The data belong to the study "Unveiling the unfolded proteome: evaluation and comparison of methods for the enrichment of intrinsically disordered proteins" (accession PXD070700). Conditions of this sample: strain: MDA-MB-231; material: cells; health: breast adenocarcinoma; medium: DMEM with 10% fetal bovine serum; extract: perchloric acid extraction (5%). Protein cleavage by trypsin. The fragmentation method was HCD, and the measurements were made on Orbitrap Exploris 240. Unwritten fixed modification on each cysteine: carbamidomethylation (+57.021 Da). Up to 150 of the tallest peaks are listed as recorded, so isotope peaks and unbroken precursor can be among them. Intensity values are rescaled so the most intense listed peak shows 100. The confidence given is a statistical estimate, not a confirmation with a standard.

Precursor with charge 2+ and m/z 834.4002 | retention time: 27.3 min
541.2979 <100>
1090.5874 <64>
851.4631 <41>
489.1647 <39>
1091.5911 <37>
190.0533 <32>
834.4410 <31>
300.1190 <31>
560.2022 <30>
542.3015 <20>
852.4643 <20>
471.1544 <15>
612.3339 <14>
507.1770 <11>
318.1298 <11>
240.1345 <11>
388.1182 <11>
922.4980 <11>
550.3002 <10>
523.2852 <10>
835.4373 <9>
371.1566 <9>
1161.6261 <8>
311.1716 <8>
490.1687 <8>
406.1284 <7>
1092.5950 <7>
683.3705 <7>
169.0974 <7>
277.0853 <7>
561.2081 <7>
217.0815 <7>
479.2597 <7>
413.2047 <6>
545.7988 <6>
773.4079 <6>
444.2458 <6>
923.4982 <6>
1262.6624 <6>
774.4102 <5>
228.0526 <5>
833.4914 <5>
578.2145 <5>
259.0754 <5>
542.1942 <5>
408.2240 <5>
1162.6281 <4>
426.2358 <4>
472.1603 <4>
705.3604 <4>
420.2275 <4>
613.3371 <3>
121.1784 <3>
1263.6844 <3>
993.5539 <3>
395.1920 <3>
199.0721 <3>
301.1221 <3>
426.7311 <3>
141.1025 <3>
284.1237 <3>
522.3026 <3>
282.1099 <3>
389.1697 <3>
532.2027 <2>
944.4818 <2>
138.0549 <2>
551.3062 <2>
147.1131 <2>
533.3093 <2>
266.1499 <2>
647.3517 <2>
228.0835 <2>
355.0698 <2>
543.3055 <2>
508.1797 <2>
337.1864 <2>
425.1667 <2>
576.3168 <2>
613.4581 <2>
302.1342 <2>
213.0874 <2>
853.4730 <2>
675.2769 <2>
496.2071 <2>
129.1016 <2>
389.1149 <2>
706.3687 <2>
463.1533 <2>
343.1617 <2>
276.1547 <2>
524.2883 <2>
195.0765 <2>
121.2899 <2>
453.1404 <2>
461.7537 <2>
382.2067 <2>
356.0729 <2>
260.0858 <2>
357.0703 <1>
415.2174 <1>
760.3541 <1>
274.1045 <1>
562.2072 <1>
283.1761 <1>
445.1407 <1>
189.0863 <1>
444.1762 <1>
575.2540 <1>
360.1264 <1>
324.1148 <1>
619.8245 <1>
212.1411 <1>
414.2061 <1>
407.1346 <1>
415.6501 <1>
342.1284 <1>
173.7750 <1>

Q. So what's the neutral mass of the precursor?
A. The neutral mass is 1666.786 Da, from (m/z − 1.00728) × 2.

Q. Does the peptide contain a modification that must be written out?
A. The answer is yes: acetylation on the N-terminus and oxidation on M1.

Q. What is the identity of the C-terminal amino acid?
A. That is lysine (K).

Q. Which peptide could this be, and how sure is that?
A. (+42.01)-M(+15.99)SETAPAAPAAAPPAEK 99%

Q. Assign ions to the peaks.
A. 541.2979 y(5); 1090.5874 y(12); 851.4631 y(9); 489.1647 b(4)-H2O; 1091.5911 y(12) isotope; 190.0533 b(1); 300.1190 SET-H2O internal; 560.2022 b(5)-H2O; 542.3015 y(5) isotope; 852.4643 y(9) isotope; 612.3339 y(6); 507.1770 b(4); 318.1298 SET internal; 240.1345 APA internal; 388.1182 b(3)-H2O; 922.4980 y(10); 523.2852 y(5)-H2O; 1161.6261 y(13); 311.1716 APAA internal; 490.1687 b(4)-H2O isotope; 406.1284 b(3); 1092.5950 y(12) 2nd isotope; 683.3705 y(7); 169.0974 AP internal; 277.0853 b(2); 561.2081 b(5)-H2O isotope; 217.0815 SE internal; 479.2597 PAAPAA internal; 545.7988 y(12)++; 444.2458 y(4); 923.4982 y(10) isotope; 1262.6624 y(14); 578.2145 b(5); 259.0754 b(2)-H2O; 408.2240 PAAPA internal; 1162.6281 y(13) isotope; 426.2358 y(9)++; 613.3371 y(6) isotope; 395.1920 PPAE internal; 199.0721 SE-H2O internal; 301.1221 SET-H2O internal isotope; 141.1025 AP-CO internal; 284.1237 ETA-H2O internal; 389.1697 SETA internal; 147.1131 y(1); 266.1499 APP internal; 543.3055 y(5) 2nd isotope; 508.1797 b(4) isotope; 337.1864 PAAP internal; 302.1342 ETA internal; 213.0874 b(2)-CH4SO; 853.4730 y(9) 2nd isotope; 129.1016 y(1)-H2O; 276.1547 y(2); 524.2883 y(5)-H2O isotope; 461.7537 y(10)++; 562.2072 b(5)-H2O 2nd isotope; 189.0863 SE-CO internal; 407.1346 b(3) isotope; 342.1284 b(3)-CH4SO

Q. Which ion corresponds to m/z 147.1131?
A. The signal at m/z 147.1131 corresponds to y(1), namely the last residue (K), charge 1+.

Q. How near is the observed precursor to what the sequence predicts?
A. With a calculated m/z of 834.4009, the error comes to -0.8 ppm.

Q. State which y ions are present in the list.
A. y1, y2, y4, y5, y6, y7, y9, y10, y12, y13 and y14.

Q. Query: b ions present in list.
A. b1, b2, b3, b4 and b5.